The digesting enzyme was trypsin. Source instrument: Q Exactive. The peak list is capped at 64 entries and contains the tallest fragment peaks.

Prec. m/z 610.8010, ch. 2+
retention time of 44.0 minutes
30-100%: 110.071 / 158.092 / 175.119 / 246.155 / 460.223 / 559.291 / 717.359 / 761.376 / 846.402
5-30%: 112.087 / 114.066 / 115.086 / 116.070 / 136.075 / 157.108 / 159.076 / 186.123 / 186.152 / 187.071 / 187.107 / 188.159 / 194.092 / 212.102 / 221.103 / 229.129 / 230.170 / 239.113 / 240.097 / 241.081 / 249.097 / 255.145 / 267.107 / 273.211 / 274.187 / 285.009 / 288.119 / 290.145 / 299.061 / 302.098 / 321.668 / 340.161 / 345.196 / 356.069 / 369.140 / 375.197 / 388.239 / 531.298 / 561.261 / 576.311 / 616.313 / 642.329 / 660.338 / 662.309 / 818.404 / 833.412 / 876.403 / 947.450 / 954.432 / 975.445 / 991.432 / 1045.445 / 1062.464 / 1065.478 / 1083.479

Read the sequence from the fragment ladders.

The 2+ precursor ion, m/z 610.8010, has neutral mass 1219.587 Da.

y ions in order from the C-terminus, measured from water plus a proton (19.018):
y1 175.119: +156.101 = R
y2 246.155: +71.036 = A
y3 375.197: +129.042 = E
y 561.261: +186.064 = possibly W, or A + D, or E + G
y 662.309: +101.048 = T
y 761.376: +99.067 = V
y 876.403: +115.027 = D
What remains between the final y ion and the whole peptide (MH+)? 344.19 = D with the terminal +229.16

We read the b series from the N-terminus, starting from a proton (1.007):
b1 345.196: +344.189 = D with the terminal +229.16
b2 460.223: +115.027 = D
b3 559.291: +99.068 = V
b4 660.338: +101.047 = T
b5 717.359: +57.021 = G
b6 846.402: +129.043 = E
b7 975.445: +129.043 = E
The gap from the last b ion to the whole peptide (MH+, less water) is 227.14, which corresponds to possibly A + R, or L/I + N, or Q + V

Spectrum assigned to (tmt)-DDVTGEEAR (calc. 1219.588 Da).

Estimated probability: 99%
Peak labels: 112.087: imm(R-NH3), 157.108: y1-H2O, 158.092: y1-NH3, 159.076: TG internal, 175.119: y1, 187.071: GE internal, 229.129: y2-NH3, 230.170: intact tag, 246.155: y2, 288.119: TGE internal, 345.196: b1, 375.197: y3, 460.223: b2, 531.298: a3, 559.291: b3, 561.261: y5, 642.329: b4-H2O, 660.338: b4, 662.309: y6, 717.359: b5, 761.376: y7, 818.404: a6, 846.402: b6, 876.403: y8, 947.450: a7, 975.445: b7